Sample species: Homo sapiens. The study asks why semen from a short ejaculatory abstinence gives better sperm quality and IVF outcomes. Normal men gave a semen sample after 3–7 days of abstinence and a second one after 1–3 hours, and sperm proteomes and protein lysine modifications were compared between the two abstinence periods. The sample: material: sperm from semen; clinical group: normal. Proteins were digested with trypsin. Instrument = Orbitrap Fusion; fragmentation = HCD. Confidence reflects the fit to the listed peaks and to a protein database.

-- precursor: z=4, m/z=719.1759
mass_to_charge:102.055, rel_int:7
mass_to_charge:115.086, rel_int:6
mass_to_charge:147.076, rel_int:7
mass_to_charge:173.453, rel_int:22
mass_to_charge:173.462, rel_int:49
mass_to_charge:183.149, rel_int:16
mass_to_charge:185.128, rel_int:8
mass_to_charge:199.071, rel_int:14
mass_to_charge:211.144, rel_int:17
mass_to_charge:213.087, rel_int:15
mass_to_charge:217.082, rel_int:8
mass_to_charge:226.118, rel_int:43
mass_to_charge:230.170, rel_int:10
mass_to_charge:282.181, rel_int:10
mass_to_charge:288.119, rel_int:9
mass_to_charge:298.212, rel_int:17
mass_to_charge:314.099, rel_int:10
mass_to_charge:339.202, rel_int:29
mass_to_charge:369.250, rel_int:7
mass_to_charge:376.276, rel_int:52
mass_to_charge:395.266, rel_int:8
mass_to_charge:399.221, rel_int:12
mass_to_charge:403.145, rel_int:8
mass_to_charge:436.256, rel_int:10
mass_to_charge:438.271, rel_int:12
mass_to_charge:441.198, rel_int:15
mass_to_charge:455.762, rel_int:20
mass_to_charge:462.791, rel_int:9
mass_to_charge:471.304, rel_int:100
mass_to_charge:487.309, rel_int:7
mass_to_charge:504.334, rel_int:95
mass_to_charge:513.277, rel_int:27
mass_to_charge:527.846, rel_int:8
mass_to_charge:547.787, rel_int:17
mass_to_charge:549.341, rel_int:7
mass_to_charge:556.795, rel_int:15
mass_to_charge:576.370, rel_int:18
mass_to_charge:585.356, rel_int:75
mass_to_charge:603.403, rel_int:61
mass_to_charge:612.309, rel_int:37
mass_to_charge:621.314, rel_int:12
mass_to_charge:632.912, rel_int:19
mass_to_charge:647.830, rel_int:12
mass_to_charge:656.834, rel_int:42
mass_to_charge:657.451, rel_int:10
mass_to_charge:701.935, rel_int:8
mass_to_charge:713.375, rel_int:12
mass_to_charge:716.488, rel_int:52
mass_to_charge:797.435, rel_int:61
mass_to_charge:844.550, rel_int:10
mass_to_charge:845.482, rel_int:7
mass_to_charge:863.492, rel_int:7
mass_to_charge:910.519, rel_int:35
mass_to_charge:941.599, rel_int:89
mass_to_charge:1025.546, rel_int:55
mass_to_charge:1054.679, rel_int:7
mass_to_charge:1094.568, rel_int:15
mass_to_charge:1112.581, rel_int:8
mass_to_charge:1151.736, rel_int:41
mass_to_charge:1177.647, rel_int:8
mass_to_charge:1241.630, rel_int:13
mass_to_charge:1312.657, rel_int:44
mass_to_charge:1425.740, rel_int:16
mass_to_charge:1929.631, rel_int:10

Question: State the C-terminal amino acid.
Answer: K, lysine.

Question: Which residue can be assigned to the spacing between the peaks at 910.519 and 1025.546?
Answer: Observed difference: 115.027. Matching residue: aspartate (D). Residue mass: 115.027.

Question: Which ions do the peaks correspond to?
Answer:
376.28: y1 +K[+229.1629]
504.33: y2 +Q
603.40: y3 +V
716.49: y4 +L
844.55: y5 +Q
941.60: y6 +P
1054.68: y7 +L
527.85: y7^2
1151.74: y8 +P
576.37: y8^2
632.91: y9^2 +L
585.36: b3 +[+229.1629]-LQN
797.44: b5 +PD
910.52: b6 +L
1025.55: b7 +D
1112.58: b8 +S
1241.63: b9 +E
1312.66: b10 +A
1425.74: b11 +L
487.31: y2-17
462.79: y6-17^2
1094.57: b8-18
183.15: int(LP-28)
185.13: int(AL)
199.07: int(SE-18)
211.14: int(LP)
213.09: int(PD)
217.08: int(SE)
226.12: int(PQ)
282.18: int(ALP)
288.12: int(SEA)
298.21: int(ALL)
339.20: int(LPQ)
369.25: int(ALLA)
395.27: int(LALP)
403.15: int(DSEA)
436.26: int(PLPQ)
438.27: int(PQLV)
441.20: int(PDLD)
549.34: int(PLPQL)
102.06: imm. E
230.17: tag ion

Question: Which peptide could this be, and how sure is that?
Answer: [+229.1629]-LQNPDLDSEALLALPLPQLVQK[+229.1629]
Confidence: 99%

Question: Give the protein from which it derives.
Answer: Fatty-acid amide hydrolase 1 (FAAH, O00519), residues 64 to 85.

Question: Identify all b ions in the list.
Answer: b3, b5, b6, b7, b8, b9, b10 and b11.